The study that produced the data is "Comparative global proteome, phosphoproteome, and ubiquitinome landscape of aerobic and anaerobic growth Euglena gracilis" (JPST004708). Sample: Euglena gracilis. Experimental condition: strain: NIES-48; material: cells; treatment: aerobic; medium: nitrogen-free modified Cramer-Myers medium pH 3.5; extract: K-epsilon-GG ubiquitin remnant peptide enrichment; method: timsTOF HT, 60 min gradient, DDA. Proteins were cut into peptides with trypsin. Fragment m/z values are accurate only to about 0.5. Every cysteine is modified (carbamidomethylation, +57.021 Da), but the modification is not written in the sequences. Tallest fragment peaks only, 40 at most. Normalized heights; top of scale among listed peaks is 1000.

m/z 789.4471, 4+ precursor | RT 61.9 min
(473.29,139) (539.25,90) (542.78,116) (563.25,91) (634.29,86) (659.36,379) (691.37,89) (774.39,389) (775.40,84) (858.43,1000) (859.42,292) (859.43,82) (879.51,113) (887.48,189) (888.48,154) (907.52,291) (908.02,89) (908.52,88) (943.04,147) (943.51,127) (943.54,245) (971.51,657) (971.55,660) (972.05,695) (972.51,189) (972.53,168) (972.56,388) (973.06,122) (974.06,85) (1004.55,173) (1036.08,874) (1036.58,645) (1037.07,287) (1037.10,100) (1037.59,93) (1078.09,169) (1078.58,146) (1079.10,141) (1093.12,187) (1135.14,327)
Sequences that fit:
- (-17.03)-QIAKDYGVLIEGAGVALRGLFIIDGEGKLR (prob. 90%)
Modified residues: cyclisation to pyroglutamate on the N-terminus | Molecular formula: C144H236N38O41 | Monoisotopic mass: 3153.7550 Da | Mass error: +1.4 ppm | Intensity explained: 51% | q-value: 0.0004 | Order not fixed by the main ion series: Q1-D5, Y6-V8, V15-L20, G25-E26, G27-R30
Ion assignments:
473.29	y4
659.36	y6 +GE
774.39	y7 +D
887.48	y8 +I
879.51	y16^2+
907.52	y17^2+ +G
943.04	y18^2+ +A
972.05	y19^2+ +G
1036.08	y20^2+ +E
1093.12	y21^2+ +I
539.25	b5
858.43	b8 +YGV
542.78	b10^2+ +LI
1004.55	b20^2+
1078.09	b21^2+ +F
775.40	y7 isotope
859.42	b8 isotope